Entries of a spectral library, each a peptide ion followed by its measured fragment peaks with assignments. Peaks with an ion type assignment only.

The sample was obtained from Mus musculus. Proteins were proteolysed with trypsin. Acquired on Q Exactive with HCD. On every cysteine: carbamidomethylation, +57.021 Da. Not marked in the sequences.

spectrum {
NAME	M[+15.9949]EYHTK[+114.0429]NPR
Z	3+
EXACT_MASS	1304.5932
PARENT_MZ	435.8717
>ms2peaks
110.072 <360> [immonium H]
136.076 <126> [immonium Y]
175.119 <131> [y1]
249.091 <56> [a2]
272.172 <361> [y2]
365.205 <111> [y5^2]
386.216 <339> [y3]
414.539 <999> [prec-64^3]
424.728 <101> [y6-18^2]
433.735 <146> [y6^2]
506.259 <89> [y7-18^2]
515.265 <165> [y7^2]
570.781 <159> [y8-18^2]
579.789 <59> [y8^2]
628.352 <120> [y4]
729.402 <205> [y5]
}
P(correct): 0.99

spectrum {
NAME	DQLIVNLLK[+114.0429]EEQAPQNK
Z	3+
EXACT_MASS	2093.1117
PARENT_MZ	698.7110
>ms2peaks
214.119 <135> [VN internal]
216.098 <115> [a2]
226.082 <107> [b2-18]
227.066 <173> [b2-17]
244.093 <999> [b2]
261.156 <180> [y2]
327.203 <164> [IVN internal]
340.154 <64> [b3-17]
357.175 <404> [b3]
440.285 <144> [LIVN internal]
470.263 <50> [b4]
486.267 <685> [y4]
557.301 <194> [y5]
593.296 <63> [y9^2]
649.836 <52> [y10^2]
685.365 <117> [y6]
812.939 <132> [y13^2]
814.412 <150> [y7]
1185.587 <267> [y9]
}
P(correct): 0.99

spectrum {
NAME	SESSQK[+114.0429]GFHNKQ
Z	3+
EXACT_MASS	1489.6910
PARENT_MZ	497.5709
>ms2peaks
110.072 <70> [immonium H]
130.050 <132> [y1-17]
147.076 <228> [y1]
189.087 <999> [a2]
199.071 <56> [b2-18]
217.082 <572> [b2]
243.145 <62> [NK internal]
275.172 <87> [y2]
380.204 <42> [HNK internal]
389.216 <140> [y3]
458.238 <46> [SQK[+114.0429] internal]
486.755 <64> [y7^2]
526.274 <123> [y4]
527.270 <67> [FHNK internal]
542.272 <142> [y8-17^2]
545.270 <65> [SSQK[+114.0429] internal]
584.295 <87> [K[+114.0429]GFH internal]
594.300 <133> [y9^2]
628.810 <61> [y10-18^2]
629.305 <159> [y10-17^2]
637.815 <497> [y10^2]
713.334 <44> [y6-17]
730.364 <181> [y6]
972.498 <96> [y7]
}
P(correct): 0.99